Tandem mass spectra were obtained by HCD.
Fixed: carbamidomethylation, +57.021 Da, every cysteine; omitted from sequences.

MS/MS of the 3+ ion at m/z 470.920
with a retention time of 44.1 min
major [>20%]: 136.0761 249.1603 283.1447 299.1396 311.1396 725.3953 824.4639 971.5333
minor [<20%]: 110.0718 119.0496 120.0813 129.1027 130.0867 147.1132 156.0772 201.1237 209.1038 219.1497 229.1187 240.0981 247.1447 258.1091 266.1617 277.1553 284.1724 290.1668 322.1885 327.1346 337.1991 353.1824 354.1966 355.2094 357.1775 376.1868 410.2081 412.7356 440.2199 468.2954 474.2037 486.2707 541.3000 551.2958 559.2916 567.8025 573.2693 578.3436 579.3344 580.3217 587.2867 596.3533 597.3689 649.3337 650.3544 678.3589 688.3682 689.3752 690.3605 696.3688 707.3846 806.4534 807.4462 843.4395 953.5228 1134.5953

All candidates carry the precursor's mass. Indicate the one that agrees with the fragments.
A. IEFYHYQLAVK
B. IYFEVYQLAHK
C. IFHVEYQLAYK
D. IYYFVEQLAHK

Option D.

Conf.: confident, 99%
Peak assignments:
immonium H: 110.07
immonium F: 120.08
y1-H2O: 129.10
y1-NH3: 130.09
immonium Y: 136.08
y1: 147.11
internal-VE-CO: 201.12
internal-AH: 209.10
internal-FV-CO: 219.15
internal-VE: 229.12
internal-EQ-H2O: 240.10
internal-FV: 247.14
a2: 249.16
internal-EQ: 258.11
y2-H2O: 266.16
b2: 277.16
internal-YF-CO: 283.14
y2: 284.17
y5-NH3++: 290.17
internal-YY-CO: 299.14
internal-YF: 311.14
internal-LAH: 322.19
internal-YY: 327.13
y3-H2O: 337.20
y6-H2O++: 354.20
y3: 355.21
internal-VEQ: 357.18
internal-FVE: 376.19
internal-YFV: 410.21
y7++: 412.74
b3: 440.22
y4: 468.30
internal-YYF: 474.20
y8++: 486.27
y9-NH3++: 559.29
y9++: 567.80
internal-YYFV: 573.27
b4: 587.29
y5: 596.35
y10++: 649.33
y6-H2O: 707.38
y6: 725.40
y7-H2O: 806.45
y7: 824.46
y8-H2O: 953.52
y8: 971.53
y9: 1134.60